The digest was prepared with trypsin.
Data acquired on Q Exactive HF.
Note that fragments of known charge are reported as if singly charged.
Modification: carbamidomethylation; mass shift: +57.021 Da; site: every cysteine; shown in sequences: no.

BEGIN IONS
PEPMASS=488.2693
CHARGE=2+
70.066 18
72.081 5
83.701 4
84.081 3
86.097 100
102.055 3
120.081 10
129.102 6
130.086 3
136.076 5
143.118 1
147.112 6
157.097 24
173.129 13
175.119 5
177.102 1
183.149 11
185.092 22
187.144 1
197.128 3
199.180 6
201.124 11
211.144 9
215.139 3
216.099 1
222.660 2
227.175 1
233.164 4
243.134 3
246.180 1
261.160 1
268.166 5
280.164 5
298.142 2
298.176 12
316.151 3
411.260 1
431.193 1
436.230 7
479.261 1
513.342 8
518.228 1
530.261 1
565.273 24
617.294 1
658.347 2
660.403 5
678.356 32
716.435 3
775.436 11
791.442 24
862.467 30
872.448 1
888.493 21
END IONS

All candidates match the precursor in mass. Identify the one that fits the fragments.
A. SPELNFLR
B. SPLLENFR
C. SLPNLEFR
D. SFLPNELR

Option B. Matched fragment ions of the b and y series: 4 for A, 9 for B, 5 for C and 2 for D.

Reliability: 0.90
Annotation:
70.066	immonium P
86.097	immonium L/I
102.055	immonium E
120.081	immonium F
157.097	a2
175.119	y1
183.149	PL-CO internal
185.092	b2
199.180	LL-CO internal
211.144	PL internal
215.139	LE-CO internal
227.175	LL internal
243.134	LE internal
280.164	b3-H2O
298.176	b3
411.260	b4
436.230	y3
479.261	parent-H2O++
565.273	y4
678.356	y5
791.442	y6
888.493	y7